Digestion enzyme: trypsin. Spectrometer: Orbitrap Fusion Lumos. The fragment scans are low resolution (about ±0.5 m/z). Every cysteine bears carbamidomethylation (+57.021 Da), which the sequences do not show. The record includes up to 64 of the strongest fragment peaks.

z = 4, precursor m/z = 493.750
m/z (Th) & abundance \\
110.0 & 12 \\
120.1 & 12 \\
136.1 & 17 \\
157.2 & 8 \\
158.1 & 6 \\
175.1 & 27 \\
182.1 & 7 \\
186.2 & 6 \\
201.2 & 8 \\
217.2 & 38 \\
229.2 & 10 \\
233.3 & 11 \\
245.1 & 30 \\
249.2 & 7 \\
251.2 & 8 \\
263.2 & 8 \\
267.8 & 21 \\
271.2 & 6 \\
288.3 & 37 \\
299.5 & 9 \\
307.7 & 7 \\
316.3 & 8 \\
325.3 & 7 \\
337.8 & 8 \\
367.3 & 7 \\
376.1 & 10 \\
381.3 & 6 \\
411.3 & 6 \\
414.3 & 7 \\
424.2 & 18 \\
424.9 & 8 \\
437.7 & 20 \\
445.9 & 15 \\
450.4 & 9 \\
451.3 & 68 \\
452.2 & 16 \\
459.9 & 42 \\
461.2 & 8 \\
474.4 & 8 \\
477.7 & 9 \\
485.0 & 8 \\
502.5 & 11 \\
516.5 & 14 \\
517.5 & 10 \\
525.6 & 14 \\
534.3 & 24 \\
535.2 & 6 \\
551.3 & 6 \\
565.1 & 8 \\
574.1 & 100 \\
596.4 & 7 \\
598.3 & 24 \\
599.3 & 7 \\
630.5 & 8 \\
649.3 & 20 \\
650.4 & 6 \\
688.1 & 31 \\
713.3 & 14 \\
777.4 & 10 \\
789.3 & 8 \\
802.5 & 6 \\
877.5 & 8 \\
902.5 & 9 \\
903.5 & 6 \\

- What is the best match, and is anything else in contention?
  #1 PFITHHNALDLDM[+15.9949]YLR (0.99)

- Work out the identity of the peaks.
  - y1, 175.1
- y2, 288.3
- y3, 451.3
- y4, 598.3
- y5, 713.3
- b2, 245.1
- b5, 596.4
- b6^2+, 367.3
- b7^2+, 424.2
- b8^2+, 459.9
- b9^2+, 516.5
- b10^2+, 574.1
- b11^2+, 630.5
- b12^2+, 688.1
- y1-18, 157.2
- y2-17, 271.2
- a2, 217.2
- imm(H), 110.0
- imm(F), 120.1
- imm(Y), 136.1
- y3 isotope, 452.2
- y4 isotope, 599.3

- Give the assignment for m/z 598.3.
  Peak m/z 598.3 -> y4: the last 4 residues (MYLR), charge 1+.

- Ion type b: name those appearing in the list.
  b2, b5, b6, b7, b8, b9, b10, b11 and b12.

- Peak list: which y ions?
  y1, y2, y3, y4 and y5.